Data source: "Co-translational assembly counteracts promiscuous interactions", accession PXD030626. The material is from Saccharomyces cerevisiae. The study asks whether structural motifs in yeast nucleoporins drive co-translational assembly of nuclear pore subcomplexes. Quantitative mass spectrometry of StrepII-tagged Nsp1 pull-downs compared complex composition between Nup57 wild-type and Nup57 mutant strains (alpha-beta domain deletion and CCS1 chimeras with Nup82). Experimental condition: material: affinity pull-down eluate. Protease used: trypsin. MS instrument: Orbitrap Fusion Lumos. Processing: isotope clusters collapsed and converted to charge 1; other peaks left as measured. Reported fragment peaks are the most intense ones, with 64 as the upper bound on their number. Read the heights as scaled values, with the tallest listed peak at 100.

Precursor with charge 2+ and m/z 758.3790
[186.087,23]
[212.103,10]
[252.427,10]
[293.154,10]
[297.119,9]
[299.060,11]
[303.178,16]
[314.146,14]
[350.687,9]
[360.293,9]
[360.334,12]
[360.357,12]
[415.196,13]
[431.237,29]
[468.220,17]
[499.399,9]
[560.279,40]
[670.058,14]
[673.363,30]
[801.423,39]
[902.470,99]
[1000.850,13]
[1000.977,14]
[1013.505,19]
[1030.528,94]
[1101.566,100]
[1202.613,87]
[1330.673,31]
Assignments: 303.178 y2 +QR, 431.237 y3 +Q, 560.279 y4 +E, 673.363 y5 +L, 801.423 y6 +Q, 902.470 y7 +T, 1030.528 y8 +Q, 1101.566 y9 +A, 1202.613 y10 +T, 1330.673 y11 +Q, 186.087 b2 +GQ, 314.146 b3 +Q, 415.196 b4 +T, 1013.505 y8-NH3, 297.119 b3-NH3, 468.220 b5-H2O
Best hit: GQQTAQTQLEQQR
Certainty: very high
Theoretical neutral mass: 1514.7437 Da
Precursor mass error: -0.2 ppm
Intensity explained: 83%
Bonds covered: 10 of 12
Measured neutral mass: 1514.743 Da